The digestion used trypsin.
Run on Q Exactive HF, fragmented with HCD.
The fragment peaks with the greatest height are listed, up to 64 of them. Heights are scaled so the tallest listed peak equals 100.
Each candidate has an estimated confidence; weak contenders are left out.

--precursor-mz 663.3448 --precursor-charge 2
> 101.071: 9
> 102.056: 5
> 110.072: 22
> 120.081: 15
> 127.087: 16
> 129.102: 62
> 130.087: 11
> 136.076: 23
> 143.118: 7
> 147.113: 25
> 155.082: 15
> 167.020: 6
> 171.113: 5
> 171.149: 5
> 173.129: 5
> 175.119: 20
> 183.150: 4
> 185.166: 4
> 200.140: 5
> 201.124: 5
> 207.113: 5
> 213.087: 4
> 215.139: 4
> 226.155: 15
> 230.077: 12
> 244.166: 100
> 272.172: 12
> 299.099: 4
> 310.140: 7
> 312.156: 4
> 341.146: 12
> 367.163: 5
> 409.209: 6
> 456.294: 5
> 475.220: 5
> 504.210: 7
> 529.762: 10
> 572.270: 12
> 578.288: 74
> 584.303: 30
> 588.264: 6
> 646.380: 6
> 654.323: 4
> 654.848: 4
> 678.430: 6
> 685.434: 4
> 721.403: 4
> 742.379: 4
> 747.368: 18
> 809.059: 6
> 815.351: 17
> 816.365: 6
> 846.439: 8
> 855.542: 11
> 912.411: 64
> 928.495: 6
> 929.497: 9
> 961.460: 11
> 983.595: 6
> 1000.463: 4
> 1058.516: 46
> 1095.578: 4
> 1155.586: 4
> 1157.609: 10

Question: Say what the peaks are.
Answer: y(1) at 147.113, y(2) at 244.166, y(5) at 584.303, y(6) at 747.368, y(7) at 846.439, y(8) at 961.460, y(9) at 1058.516, y(9)^2+ at 529.762, y(10)^2+ at 578.288, b(2) at 171.113, b(7) at 742.379, y(1)-H2O at 129.102, y(1)-NH3 at 130.087, y(2)-H2O at 226.155, a(2) at 143.118, int. GP-CO at 127.087, int. GP at 155.082, int. PD at 213.087, int. PPD at 310.140, int. PDV at 312.156, int. PQD at 341.146, int. GPPD at 367.163, int. PPDV at 409.209, int. PDVY at 475.220, int. YPQD at 504.210, int. PPDVY at 572.270, imm. Q at 101.071, imm. Y at 136.076

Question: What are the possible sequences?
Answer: LGPPDVYPQDPK, very strong

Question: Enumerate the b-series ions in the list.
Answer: b2 and b7.

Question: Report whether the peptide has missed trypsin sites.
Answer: None present.

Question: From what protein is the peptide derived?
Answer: Mediator of RNA polymerase II transcription subunit 12 (MED12, Q93074), residues 19 to 30; it is shared, with other genes numbering 1.